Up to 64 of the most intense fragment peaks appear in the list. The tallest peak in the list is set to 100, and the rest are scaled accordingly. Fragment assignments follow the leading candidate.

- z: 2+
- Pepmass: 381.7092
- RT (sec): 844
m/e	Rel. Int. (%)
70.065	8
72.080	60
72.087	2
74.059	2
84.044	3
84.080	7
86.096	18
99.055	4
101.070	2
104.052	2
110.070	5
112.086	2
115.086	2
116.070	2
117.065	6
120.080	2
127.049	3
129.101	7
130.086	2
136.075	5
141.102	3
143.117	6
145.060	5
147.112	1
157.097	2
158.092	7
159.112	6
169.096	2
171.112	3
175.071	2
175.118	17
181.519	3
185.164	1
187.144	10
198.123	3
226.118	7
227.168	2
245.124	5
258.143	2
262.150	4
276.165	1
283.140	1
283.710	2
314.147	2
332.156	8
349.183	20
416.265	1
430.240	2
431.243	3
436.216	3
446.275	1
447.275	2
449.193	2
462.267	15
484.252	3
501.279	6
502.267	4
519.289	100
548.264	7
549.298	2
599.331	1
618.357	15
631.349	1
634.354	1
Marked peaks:
ion	m/z
y1 +R	175.118
y2 +S	262.150
y3 +S	349.183
y4 +L	462.267
y5 +G	519.289
y6 +V	618.357
b2 +GS	145.060
y1-NH3	158.092
y2-NH3	245.124
y3-NH3	332.156
y5-H2O	501.279
b2-H2O	127.049
b3-H2O	226.118
b4-H2O	283.140
a2	117.065
VG-CO internal	129.101
GL-CO internal	143.117
VG internal	157.097
GL internal	171.112
SS internal	175.071
GLS internal	258.143
imm. V	72.080
imm. L/I	86.096
imm. R-NH3	112.086
Assignment: GSVGLSSR, 99%
Modified residues: none; Chemical formula: C30H55N11O12; Matched intensity: 73%; Backbone bonds with an ion: 6 of 7; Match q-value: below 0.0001; Organism: Toxoplasma gondii

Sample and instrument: The sample was sourced from Toxoplasma gondii ME49. The sample: strain: ME49; extract: in-gel tryptic digest. Proteins were cut into peptides with trypsin. Instrument | Orbitrap Eclipse.